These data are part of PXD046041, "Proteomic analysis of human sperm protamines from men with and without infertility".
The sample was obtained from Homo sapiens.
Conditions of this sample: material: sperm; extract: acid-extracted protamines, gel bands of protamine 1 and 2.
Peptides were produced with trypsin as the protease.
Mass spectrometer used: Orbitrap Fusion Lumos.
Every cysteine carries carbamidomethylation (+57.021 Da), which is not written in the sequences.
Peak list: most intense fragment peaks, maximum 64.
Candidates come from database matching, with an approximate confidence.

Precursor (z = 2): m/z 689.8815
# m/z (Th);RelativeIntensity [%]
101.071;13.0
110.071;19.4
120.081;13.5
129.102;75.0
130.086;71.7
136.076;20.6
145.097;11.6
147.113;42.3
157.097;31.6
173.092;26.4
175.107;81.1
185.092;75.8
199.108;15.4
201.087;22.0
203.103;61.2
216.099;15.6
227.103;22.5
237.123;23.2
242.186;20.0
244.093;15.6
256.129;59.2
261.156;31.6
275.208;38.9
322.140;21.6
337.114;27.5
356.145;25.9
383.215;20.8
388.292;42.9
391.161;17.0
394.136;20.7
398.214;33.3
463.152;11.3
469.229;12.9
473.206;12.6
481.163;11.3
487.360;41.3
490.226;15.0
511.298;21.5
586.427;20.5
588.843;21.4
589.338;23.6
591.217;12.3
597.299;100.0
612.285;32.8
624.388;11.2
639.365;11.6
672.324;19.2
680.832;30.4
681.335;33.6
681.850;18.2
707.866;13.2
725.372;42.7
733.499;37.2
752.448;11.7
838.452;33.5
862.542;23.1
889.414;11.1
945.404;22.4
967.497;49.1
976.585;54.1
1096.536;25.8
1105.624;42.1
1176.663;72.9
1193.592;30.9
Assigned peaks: 175.11 = a2, 185.09 = b2-H2O, 129.10 = y1-H2O, 1176.66 = y10, 130.09 = y1-NH3, 203.10 = b2, 256.13 = b3-H2O, 976.59 = y8, 388.29 = y3, 147.11 = y1, 1105.62 = y9, 487.36 = y4, 275.21 = y2, 733.50 = y6, 173.09 = internal TA, 862.54 = y7, 201.09 = internal AE, 586.43 = y5, 242.19 = internal LK, 391.16 = internal NEF, 216.10 = internal EN-CO, 244.09 = internal EN, 120.08 = imm F, 639.37 = y11++, 145.10 = internal TA-CO
Top hit: TTAENEFVVLKK [99%]
PTMs: none
Molecular formula: C62H103N15O20
Error: -1.4 ppm
Share of listed intensity explained: 51%
Observed mass: 1377.748 Da
Stretches of unproven order: none